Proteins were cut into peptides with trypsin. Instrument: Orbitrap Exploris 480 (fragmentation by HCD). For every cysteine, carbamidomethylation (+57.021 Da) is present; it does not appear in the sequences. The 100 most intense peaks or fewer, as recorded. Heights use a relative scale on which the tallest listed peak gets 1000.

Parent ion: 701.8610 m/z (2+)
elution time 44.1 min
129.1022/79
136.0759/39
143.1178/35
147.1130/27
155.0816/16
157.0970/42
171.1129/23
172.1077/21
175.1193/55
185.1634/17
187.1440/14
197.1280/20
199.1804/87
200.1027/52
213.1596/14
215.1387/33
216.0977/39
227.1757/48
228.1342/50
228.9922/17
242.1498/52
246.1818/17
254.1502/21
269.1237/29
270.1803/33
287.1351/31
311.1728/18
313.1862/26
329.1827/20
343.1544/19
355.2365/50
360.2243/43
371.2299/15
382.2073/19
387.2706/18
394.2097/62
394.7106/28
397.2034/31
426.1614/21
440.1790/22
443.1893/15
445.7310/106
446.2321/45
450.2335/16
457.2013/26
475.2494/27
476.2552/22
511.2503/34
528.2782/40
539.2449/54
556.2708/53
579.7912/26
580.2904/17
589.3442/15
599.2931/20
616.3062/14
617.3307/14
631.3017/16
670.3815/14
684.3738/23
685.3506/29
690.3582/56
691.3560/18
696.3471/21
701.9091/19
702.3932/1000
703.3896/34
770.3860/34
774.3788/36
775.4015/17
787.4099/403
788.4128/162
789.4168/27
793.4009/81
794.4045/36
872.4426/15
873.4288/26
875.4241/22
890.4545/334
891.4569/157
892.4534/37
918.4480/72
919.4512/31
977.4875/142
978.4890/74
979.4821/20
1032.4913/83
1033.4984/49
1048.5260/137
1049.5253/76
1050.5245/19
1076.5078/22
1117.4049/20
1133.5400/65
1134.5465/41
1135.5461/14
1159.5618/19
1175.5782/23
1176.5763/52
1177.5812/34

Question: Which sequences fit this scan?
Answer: GVLTNMPPTGPYR
Certainty: 99%
Could also be: none

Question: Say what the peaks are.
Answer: 129.1022 a2 | 136.0759 imm. Y | 157.0970 b2 | 175.1193 y1 | 270.1803 b3 | 311.1728 int LTN-H2O | 329.1827 int LTN | 371.2299 b4 | 394.2097 y7(2+) | 394.7106 y7(2+) isotope | 450.2335 int PPTGP | 599.2931 b6-NH3 | 616.3062 b6 | 690.3582 y6 | 691.3560 y6 isotope | 696.3471 b7-NH3 | 770.3860 y7-NH3 | 787.4099 y7 | 788.4128 y7 isotope | 789.4168 y7 2nd isotope | 793.4009 b8-NH3 | 794.4045 b8-NH3 isotope | 918.4480 y8 | 919.4512 y8 isotope | 1032.4913 y9 | 1033.4984 y9 isotope | 1048.5260 b11-NH3 | 1049.5253 b11-NH3 isotope | 1050.5245 b11-NH3 2nd isotope | 1133.5400 y10 | 1134.5465 y10 isotope | 1135.5461 y10 2nd isotope

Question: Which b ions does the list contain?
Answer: b2, b3, b4 and b6.

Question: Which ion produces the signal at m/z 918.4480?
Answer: It is y8 at m/z 918.4480: the last 8 residues (MPPTGPYR), charge 1+.

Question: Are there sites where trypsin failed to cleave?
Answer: No site was missed.